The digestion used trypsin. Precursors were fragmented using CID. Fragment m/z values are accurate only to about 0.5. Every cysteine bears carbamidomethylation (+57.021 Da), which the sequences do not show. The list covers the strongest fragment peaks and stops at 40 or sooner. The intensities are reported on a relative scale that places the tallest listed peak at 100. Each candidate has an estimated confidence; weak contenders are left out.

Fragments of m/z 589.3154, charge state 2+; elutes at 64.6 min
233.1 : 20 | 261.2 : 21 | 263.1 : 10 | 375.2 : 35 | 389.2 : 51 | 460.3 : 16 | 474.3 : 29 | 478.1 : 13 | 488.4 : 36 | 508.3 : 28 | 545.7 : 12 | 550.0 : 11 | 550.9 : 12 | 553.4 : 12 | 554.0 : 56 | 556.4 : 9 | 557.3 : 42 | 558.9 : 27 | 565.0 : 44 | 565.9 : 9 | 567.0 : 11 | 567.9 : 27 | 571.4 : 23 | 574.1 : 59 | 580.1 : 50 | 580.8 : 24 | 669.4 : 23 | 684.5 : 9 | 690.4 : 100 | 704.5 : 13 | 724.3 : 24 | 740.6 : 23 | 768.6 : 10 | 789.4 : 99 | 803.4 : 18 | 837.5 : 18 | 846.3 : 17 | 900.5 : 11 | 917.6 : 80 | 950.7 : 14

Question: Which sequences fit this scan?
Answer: {"M(ox)LQVTDVSLR": "very high, 99%"}

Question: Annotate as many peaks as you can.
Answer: 233.1 -> a2, 261.2 -> b2, 375.2 -> y3, 389.2 -> b3, 460.3 -> a4, 474.3 -> y4, 488.4 -> b4, 571.4 -> b5-H2O or y5-H2O, 580.1 -> prec-H2O 2+, 690.4 -> y6, 789.4 -> y7, 803.4 -> b7, 900.5 -> y8-NH3, 917.6 -> y8

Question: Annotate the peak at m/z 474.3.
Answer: Peak m/z 474.3 -> y4: the last 4 residues (VSLR), charge 1+.

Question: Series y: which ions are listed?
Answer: y3, y4, y6, y7 and y8.

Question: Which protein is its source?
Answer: ABC transporter ATP-binding protein (NWMN_1303, A0A0H3KCP0), residues 1 to 10.